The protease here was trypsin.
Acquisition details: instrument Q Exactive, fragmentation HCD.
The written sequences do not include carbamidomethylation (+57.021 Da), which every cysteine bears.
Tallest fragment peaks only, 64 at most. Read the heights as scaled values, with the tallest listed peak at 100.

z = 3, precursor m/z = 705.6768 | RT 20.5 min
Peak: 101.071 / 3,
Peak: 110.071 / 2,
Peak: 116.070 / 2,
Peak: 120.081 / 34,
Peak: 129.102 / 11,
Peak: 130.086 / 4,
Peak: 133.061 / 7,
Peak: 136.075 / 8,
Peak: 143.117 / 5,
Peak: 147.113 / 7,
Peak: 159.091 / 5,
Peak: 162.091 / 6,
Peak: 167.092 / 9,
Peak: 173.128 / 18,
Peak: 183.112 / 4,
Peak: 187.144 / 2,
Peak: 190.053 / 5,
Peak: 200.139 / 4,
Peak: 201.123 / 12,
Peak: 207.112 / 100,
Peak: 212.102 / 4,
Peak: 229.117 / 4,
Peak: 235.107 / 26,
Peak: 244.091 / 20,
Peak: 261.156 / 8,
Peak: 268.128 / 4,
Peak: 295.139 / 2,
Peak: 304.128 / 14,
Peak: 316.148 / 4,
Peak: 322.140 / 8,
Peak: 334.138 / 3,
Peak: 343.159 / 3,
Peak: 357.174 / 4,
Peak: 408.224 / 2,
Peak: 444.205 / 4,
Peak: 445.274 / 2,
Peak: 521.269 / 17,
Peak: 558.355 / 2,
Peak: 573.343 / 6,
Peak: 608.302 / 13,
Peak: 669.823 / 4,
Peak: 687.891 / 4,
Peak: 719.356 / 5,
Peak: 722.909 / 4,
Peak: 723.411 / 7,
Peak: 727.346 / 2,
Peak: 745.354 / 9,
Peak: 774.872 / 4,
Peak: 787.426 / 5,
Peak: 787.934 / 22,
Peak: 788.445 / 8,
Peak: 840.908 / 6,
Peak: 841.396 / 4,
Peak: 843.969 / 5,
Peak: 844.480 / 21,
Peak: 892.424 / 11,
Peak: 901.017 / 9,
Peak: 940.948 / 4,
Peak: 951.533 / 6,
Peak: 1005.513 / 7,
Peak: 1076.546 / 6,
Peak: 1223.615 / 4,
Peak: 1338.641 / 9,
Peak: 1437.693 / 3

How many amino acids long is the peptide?
It has 18 residues.

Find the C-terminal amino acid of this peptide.
K, that is, lysine.

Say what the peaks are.
a2 207.11; immonium F 120.08; b2 235.11; internal DQ 244.09; internal SL-CO 173.13; y4 521.27; b3-H2O 304.13; y5 608.30; internal SL 201.12; y1-H2O 129.10; y7 892.42; y11 1338.64; y6 745.35; immonium Y 136.08; y2 261.16; b3 322.14; y8 1005.51; y1 147.11; y9 1076.55; y14 2+ 840.91; y12 2+ 719.36; internal SLD 316.15; y1-NH3 130.09; y13-NH3 2+ 774.87; internal LD 229.12; internal SL-H2O 183.11; internal LDQ 357.17; y11 2+ 669.82; y16 2+ 940.95; internal SLDQ 444.21; internal DQV 343.16; internal DFA 334.14; y12 1437.69; immonium Q 101.07; immonium H 110.07; y6-H2O 727.35

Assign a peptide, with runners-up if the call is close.
SFSLDQVDFALFHSPYNK (confidence 99%)

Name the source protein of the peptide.
Hydroxymethylglutaryl-CoA synthase A (hgsA, P54872, Dictyostelium discoideum), residues 237 to 254.

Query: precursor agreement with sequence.
Calculated m/z: 705.6776; error: -1.1 ppm.